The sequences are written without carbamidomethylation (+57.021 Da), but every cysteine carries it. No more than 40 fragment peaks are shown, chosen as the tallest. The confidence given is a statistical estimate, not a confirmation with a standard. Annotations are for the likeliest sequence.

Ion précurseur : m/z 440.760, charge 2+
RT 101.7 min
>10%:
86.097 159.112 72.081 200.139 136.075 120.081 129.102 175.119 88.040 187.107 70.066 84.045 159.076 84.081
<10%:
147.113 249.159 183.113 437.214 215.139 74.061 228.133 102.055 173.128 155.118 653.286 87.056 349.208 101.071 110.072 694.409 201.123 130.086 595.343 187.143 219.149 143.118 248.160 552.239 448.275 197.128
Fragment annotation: y(1) = 147.113 | y(2) = 248.160 | y(3) = 349.208 | y(4) = 448.275 | y(5) = 595.343 | y(6) = 694.409 | b(2) = 187.107 | y(1)-H2O = 129.102 | y(1)-NH3 = 130.086 | a(2) = 159.112 | imm. V = 72.081 | imm. T = 74.061 | imm. K-NH3 = 84.081 | imm. F = 120.081
Possible identities:
  SVVFVTTK [99%]
Elemental formula: C41H69N9O12 | Monoisotopic mass: 879.5066 Da | Share of listed intensity explained: 37% | Cleavages seen: 6 of 7 | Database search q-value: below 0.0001 | Source protein: RNA helicase (TRIADDRAFT_55837, B3RW01) | Measured neutral mass: 879.505 Da | Stretches of unproven order: S1-V2

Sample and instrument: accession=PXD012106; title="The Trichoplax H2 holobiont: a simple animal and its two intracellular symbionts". This one is from Trichoplax sp. H2. The sample: material: whole animals. The protease here was trypsin. Note that the data were acquired on Q Exactive with HCD fragmentation.